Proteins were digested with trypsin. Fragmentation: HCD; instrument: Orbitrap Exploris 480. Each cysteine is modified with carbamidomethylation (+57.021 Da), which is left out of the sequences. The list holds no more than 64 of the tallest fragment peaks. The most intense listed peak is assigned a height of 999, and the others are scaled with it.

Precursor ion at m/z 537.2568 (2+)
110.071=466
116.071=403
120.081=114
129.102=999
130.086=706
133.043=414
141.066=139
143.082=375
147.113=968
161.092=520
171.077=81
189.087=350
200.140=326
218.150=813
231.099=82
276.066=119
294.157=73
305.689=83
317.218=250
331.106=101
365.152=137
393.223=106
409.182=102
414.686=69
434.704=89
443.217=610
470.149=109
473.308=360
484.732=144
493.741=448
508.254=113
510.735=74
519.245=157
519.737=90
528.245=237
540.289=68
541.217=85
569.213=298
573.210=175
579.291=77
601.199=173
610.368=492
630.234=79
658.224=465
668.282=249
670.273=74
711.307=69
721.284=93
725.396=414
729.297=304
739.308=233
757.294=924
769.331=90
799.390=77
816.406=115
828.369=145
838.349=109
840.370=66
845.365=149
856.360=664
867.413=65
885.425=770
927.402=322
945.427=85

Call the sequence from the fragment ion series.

The neutral mass calculated from the precursor m/z 537.2568 and charge 2+ is 1072.499 Da.

y series, read from the C-terminus, beginning at water plus a proton (19.018):
y1 147.113: +128.095 = K
y2 218.150: +71.037 = A
y3 317.218: +99.068 = V
y? 473.308: +156.090 = possibly R, or G + V (order not shown)
y? 610.368: +137.060 = H
y? 725.396: +115.028 = D
y? 885.425: +160.029 = C(+57.02)
From the last y ion to the whole peptide (MH+): 188.08 = possibly G + M, or S + T (order not shown)

b fragments, read from the N-terminus, starting with one proton (1.007):
b2 189.087: +188.080 = possibly G + M, or S + T (order not shown)
b? 601.199: +412.112 = unidentified residues
b? 658.224: +57.025 = G
b? 757.294: +99.070 = V
b? 856.360: +99.066 = V
b? 927.402: +71.042 = A
How far from the last b ion to MH+ minus water? 128.09 = K

Partial sequence: <gap 188.080>CDHGVVAK.

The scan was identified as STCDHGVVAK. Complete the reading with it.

ST accounts for the 188.080 gap (calc. 188.080).
The whole peptide comes to 1072.497 Da, against 1072.499 measured.

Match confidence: firm
Peaks accounted for: {"imm H": 110.071, "y1-H2O": 129.102, "y1-NH3": 130.086, "imm C(cam)": 133.043, "y1": 147.113, "a2": 161.092, "b2-H2O": 171.077, "b2": 189.087, "y2-H2O": 200.140, "y2": 218.150, "internal-CD": 276.066, "internal-HGV": 294.157, "y6(2+)": 305.689, "y3": 317.218, "b3-H2O": 331.106, "internal-HGVV": 393.223, "internal-DHGV": 409.182, "y8-NH3(2+)": 434.704, "y8(2+)": 443.217, "internal-CDHG": 470.149, "y5": 473.308, "y9-H2O(2+)": 484.732, "y9(2+)": 493.741, "a5": 573.210, "b5": 601.199, "y6": 610.368, "a6": 630.234, "b6": 658.224, "y7": 725.396, "a7": 729.297, "b7": 757.294, "a8": 828.369, "b8-H2O": 838.349, "b8": 856.360, "y8-H2O": 867.413, "y8": 885.425, "b9": 927.402}